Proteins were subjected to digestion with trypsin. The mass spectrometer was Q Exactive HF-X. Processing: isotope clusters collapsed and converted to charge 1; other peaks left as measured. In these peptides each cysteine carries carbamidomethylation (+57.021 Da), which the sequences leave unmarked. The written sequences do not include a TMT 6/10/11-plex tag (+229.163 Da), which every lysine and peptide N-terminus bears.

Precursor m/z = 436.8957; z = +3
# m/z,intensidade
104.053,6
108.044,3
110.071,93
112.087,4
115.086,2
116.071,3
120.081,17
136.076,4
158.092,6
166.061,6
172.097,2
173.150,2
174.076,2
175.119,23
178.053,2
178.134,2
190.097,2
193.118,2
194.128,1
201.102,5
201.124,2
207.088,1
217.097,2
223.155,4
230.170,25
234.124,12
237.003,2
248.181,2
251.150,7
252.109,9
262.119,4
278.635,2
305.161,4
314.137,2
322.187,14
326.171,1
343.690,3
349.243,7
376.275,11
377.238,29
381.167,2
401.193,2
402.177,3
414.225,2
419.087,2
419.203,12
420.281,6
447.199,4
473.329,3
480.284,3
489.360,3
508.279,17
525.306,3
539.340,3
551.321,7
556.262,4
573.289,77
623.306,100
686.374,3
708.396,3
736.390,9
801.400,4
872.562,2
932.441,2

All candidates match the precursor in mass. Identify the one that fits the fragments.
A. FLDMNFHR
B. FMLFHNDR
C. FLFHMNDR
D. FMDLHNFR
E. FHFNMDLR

Candidate D. Matching the b and y ions to the spectrum gives 5 for A, 5 for B, 3 for C, 11 for D and 3 for E.

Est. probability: 0.99
Peaks accounted for:
immonium M 104.053
immonium H 110.071
immonium R-NH3 112.087
immonium F 120.081
y1-NH3 158.092
y1 175.119
internal-LH-CO 223.155
tag ion 230.170
internal-NF-CO 234.124
internal-LH 251.150
internal-HN 252.109
internal-NF 262.119
y4-NH3^2+ 278.635
y2-NH3 305.161
y2 322.187
y5^2+ 343.690
a1 349.243
b1 377.238
y3-NH3 419.203
a2 480.284
b2 508.279
y4-NH3 556.262
y4 573.289
b3 623.306
y5 686.374
a4 708.396
b4 736.390
y6 801.400
y7 932.441